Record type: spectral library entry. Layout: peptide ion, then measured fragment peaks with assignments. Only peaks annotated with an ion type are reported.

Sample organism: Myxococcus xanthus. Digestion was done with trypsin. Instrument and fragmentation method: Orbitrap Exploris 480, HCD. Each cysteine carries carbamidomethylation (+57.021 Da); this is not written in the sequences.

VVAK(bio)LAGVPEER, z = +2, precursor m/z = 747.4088
'530.257','100' y4
'539.300','14' AK(bio)L internal
'612.823','16' y9^2
'624.351','18' b4
'648.341','25' y10^2
'686.347','46' y6
'757.385','60' y7
'870.469','52' y8
'1295.686','18' y10
Match confidence: probable, 90%

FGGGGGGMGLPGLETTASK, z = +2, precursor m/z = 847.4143
'305.181','4' y3
'397.209','3' PGLE internal
'406.232','4' y4
'415.172','3' b6-18
'472.191','7' b7-18
'507.278','9' y5
'603.231','6' b8-18
'621.242','4' b8
'636.320','7' y6
'660.253','7' b9-18
'678.265','4' b9
'763.356','9' a10
'773.341','16' b10-18
'791.348','10' b10
'806.421','5' y8
'838.417','5' prec-18^2
'885.458','4' y9-18
'903.478','100' y9
'1016.553','6' y10
'1017.550','6' y10+i
'1073.584','26' y11
'1204.633','8' y12
'1261.645','7' y13
'1318.671','6' y14
'1375.685','4' y15
Match confidence: secure, 99%

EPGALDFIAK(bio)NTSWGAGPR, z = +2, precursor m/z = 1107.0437
'329.192','18' y3
'337.152','39' b4-18
'450.235','34' b5-18
'457.253','45' y5
'565.262','71' b6-18
'643.332','22' y6
'712.336','33' b7-18
'730.353','31' b7
'831.411','23' y8
'945.459','58' y9
'1098.551','13' prec-17^2
'1299.628','50' y10
'1370.670','100' y11
'1483.761','22' y12
'1630.824','21' y13
'1745.874','19' y14
'1746.864','28' y14+i
Match confidence: probable, 90%

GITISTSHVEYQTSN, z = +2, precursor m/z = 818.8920
'254.150','37' b3-18
'272.161','63' b3
'321.141','47' y3
'367.232','24' b4-18
'896.484','46' b9
'1025.524','94' b10
'1188.586','70' b11
'1252.545','31' y11
'1316.646','100' b12
'1399.673','23' b13-18
'1417.701','24' b13
Match confidence: secure, 99%